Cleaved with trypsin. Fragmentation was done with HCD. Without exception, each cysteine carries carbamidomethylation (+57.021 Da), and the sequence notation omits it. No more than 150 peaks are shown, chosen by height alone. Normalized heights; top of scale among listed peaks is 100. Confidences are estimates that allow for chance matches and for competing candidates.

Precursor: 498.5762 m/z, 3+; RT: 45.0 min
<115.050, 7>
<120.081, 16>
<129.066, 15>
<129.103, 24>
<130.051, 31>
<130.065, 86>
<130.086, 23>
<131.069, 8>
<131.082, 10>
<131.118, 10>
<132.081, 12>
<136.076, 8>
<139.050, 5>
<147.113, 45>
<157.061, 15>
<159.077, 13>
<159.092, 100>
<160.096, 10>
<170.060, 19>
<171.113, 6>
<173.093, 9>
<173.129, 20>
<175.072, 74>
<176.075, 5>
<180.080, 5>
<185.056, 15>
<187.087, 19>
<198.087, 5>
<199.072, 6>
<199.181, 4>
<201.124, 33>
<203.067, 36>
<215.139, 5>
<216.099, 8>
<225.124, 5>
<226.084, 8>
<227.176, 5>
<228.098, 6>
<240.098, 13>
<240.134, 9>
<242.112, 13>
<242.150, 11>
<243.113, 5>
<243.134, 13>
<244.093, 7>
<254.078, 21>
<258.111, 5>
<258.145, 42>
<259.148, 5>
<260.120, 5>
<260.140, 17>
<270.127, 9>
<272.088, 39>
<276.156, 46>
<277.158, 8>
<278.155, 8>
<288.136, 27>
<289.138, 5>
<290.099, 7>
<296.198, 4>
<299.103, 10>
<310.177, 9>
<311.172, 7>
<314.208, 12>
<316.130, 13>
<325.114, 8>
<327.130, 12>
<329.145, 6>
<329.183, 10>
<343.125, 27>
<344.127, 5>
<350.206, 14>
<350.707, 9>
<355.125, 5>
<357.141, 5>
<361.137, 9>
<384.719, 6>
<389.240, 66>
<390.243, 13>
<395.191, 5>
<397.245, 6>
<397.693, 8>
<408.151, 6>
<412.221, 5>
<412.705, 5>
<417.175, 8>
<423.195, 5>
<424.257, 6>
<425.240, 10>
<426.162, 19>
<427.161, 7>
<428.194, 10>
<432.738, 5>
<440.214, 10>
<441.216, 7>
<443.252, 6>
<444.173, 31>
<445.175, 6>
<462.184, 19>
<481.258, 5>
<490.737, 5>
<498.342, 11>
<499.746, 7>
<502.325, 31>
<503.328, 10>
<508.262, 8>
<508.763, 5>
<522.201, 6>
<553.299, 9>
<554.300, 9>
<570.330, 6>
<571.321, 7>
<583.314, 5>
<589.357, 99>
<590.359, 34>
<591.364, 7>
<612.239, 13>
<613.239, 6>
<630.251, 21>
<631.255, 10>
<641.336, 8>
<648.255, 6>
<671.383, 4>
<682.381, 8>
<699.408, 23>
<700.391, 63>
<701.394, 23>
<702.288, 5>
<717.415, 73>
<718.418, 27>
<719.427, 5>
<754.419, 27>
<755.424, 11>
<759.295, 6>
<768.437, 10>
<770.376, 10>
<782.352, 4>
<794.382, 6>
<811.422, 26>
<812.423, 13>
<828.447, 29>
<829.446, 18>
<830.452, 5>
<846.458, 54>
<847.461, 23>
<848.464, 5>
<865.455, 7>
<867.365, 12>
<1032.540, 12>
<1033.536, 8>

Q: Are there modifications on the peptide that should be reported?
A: The answer is no.

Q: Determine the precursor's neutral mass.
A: Computed: 1492.707 Da. Method: (m/z − 1.00728) × 3.

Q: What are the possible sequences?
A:
  DSSATWEQSLLEK, probability 99%

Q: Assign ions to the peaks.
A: 147.113 y1 +K | 276.156 y2 +E | 389.240 y3 +L | 502.325 y4 +L | 589.357 y5 +S | 717.415 y6 +Q | 846.458 y7 +E | 1032.540 y8 +W | 203.067 b2 +DS | 290.099 b3 +S | 361.137 b4 +A | 462.184 b5 +T | 129.103 y1-18 | 130.086 y1-17 | 258.145 y2-18 | 699.408 y6-18 | 700.391 y6-17 | 350.206 y6-18^2 | 828.447 y7-18 | 508.262 y8-17^2 | 185.056 b2-18 | 272.088 b3-18 | 343.125 b4-18 | 444.173 b5-18 | 630.251 b6-18 | 759.295 b7-18 | 175.072 a2 | 131.082 int. SA-28 | 159.077 int. SA | 173.093 int. AT | 173.129 int. SL-28 | 198.087 int. QS-18 | 199.181 int. LL-28 | 201.124 int. SL | 215.139 int. LE-28 | 216.099 int. QS | 225.124 int. LE-18 | 227.176 int. LL | 240.098 int. EQ-18 | 243.134 int. LE | 258.111 int. EQ | 260.140 int. TW-28 | 288.136 int. TW | 296.198 int. SLL-18 | 311.172 int. QSL-18 | 314.208 int. SLL | 316.130 int. WE | 329.183 int. QSL | 417.175 int. TWE | 443.252 int. SLLE | 159.092 immonium W | 160.096 immonium W M+1 | 176.075 a2 M+1 | 259.148 y2-18 M+1 | 277.158 y2 M+1 | 289.138 int. TW M+1 | 344.127 b4-18 M+1 | 350.707 y6-18^2 M+1 | 390.243 y3 M+1 | 445.175 b5-18 M+1 | 503.328 y4 M+1 | 508.763 y8-17^2 M+1 | 590.359 y5 M+1 | 591.364 y5 M+2 | 631.255 b6-18 M+1 | 701.394 y6-17 M+1 | 718.418 y6 M+1 | 719.427 y6 M+2 | 829.446 y7-18 M+1 | 830.452 y7-18 M+2 | 847.461 y7 M+1 | 848.464 y7 M+2 | 1033.536 y8 M+1

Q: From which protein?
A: Interferon alpha-21 (IFNA21, P01568), residues 95 to 107.

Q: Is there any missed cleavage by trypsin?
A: No missed cleavages.

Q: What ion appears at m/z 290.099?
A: The ion at m/z 290.099 is b3, corresponding to the first 3 residues (DSS), charge 1+.

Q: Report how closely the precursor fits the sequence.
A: Error in ppm: +1.5 (calculated m/z 498.5755).